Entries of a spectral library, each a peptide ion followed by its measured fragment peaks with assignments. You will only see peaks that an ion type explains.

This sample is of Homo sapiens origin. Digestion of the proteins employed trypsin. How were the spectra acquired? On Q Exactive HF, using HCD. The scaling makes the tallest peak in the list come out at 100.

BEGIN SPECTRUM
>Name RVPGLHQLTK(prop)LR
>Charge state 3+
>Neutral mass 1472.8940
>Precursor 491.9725
[110.072:100] = immonium H
[120.081:10] = b2-NH3^2
[158.092:9] = y1-NH3
[175.120:41] = y1
[288.203:11] = y2
[330.701:29] = b6^2
[394.732:38] = b7^2
[398.756:12] = y6-H2O^2
[410.252:16] = b4
[472.324:8] = y3
[476.292:16] = y7^2
[486.297:34] = prec-NH3^3
[495.341:40] = a5
[523.336:89] = b5
[573.374:50] = y4
[632.397:9] = a6
[660.397:29] = b6
[686.459:62] = y5
[797.485:11] = y6-NH3
[814.518:57] = y6
END SPECTRUM
Confidence in the match: 90%

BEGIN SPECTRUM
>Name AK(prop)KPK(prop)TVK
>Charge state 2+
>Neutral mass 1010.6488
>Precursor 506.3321
[70.066:7] = immonium P
[72.082:12] = immonium V
[84.082:66] = immonium K-NH3
[129.103:58] = y1-H2O
[130.087:14] = y1-NH3
[147.113:22] = y1
[239.139:22] = b2-NH3
[246.183:7] = y2
[256.166:56] = b2
[347.230:6] = y3
[374.742:7] = b6-H2O^2
[378.755:7] = y6^2
[383.233:6] = int PK(prop)T
[383.746:5] = b6^2
[470.813:22] = y7^2
[482.301:9] = int PK(prop)TV
[531.354:8] = y4
[610.396:13] = y5-H2O
[628.404:100] = y5
[738.492:12] = y6-H2O
[756.499:66] = y6
[766.480:4] = b6
[865.554:5] = b7
END SPECTRUM
Confidence in the match: 90%

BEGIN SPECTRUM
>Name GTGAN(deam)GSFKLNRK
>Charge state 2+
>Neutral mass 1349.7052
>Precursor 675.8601
[129.102:41] = y1-H2O
[131.082:16] = a2
[141.066:13] = b2-H2O
[147.113:10] = y1
[159.077:19] = b2
[198.088:67] = b3-H2O
[216.098:16] = b3
[228.135:10] = int LN
[259.140:34] = a4
[269.124:8] = b4-H2O
[287.135:23] = b4
[384.152:11] = b5-H2O
[402.162:18] = b5
[417.258:26] = y3
[466.275:11] = y8-H2O^2
[466.776:11] = y8-NH3^2
[475.283:97] = y8^2
[523.784:15] = y9-H2O^2
[524.286:21] = y9-NH3^2
[530.344:40] = y4
[532.795:100] = y9^2
[568.321:23] = y10^2
[587.819:14] = y11-H2O^2
[594.303:10] = b12-NH3^2
[596.825:60] = y11^2
[602.809:18] = b12^2
[647.342:19] = y12^2
[658.439:15] = y5
[666.855:82] = prec-H2O^2
[805.512:17] = y6
[892.537:28] = y7
[949.556:58] = y8
[1046.571:9] = y9-H2O
[1047.571:13] = y9-NH3
[1064.587:95] = y9
[1135.629:10] = y10
[1192.649:24] = y11
END SPECTRUM
Confidence in the match: 99%

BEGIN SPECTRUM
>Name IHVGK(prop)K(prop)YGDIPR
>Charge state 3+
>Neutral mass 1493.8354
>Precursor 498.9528
[110.072:13] = immonium H
[112.087:4] = immonium R-NH3
[136.076:55] = immonium Y
[175.120:32] = y1
[237.137:4] = int HV
[251.151:28] = b2
[255.145:44] = y2-NH3
[272.173:43] = y2
[336.121:5] = int YGD
[341.222:9] = int VGK(prop)
[350.220:23] = b3
[385.257:61] = y3
[388.247:13] = b6^2
[407.245:4] = b4
[426.273:5] = int GK(prop)K(prop)
[557.306:100] = y5
[591.365:30] = b5
[720.369:66] = y6
[775.484:26] = b6
END SPECTRUM
Confidence in the match: 90%

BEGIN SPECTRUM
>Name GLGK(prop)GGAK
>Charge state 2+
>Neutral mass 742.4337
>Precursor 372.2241
[84.082:27] = immonium K-NH3
[86.097:35] = immonium L/I
[129.103:13] = y1-H2O
[130.087:4] = y1-NH3
[143.118:100] = a2
[147.113:8] = y1
[171.113:15] = b2
[200.140:2] = a3
[218.151:3] = y2
[228.134:1] = b3
[242.150:4] = int GK(prop)
[258.661:2] = y5^2
[275.173:3] = y3
[287.173:3] = y6^2
[299.175:1] = b7^2
[332.194:19] = y4
[343.713:5] = y7^2
[356.195:1] = int GK(prop)GG
[516.319:4] = y5
[573.337:48] = y6
END SPECTRUM
Confidence in the match: 90%